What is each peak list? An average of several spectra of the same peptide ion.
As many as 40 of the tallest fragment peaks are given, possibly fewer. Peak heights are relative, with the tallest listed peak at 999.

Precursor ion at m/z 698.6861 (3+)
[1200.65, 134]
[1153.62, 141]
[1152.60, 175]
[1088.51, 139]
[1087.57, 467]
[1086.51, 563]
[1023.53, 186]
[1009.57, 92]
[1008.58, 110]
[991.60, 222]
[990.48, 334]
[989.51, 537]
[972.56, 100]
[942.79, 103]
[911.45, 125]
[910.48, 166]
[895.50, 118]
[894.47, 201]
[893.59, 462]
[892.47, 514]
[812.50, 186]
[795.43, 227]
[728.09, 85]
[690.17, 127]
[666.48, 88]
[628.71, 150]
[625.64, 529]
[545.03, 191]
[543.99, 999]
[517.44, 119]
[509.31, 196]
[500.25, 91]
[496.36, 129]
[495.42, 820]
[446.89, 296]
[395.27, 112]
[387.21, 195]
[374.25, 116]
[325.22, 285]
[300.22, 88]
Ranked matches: {"LSGELPSPLNPPPGC(cam)AFNAR": 0.90}
Molecular formula: C92H144N26O28S; Source protein: Dipeptide transport ATP-binding protein DppF (dppF, P37313); Protein positions: 279-298; Residues the ladder does not order: L1-E4, P6-L9, G14-R20
Annotation:
ion	m/z
y10(2+)	543.99
y9(2+)	495.42
y10	1086.51
y9	989.51
y8	892.47
y10 13C	1087.57
y9 13C	990.48
y8(2+)	446.89
y7	795.43
b4	387.21
y11	1200.65
b10	1008.58
y9-NH3	972.56
b5	500.25
b7-H2O	666.48

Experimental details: Species of origin: Escherichia coli. The spectra were recorded with HCD fragmentation. Fragment m/z values are accurate only to about 0.5.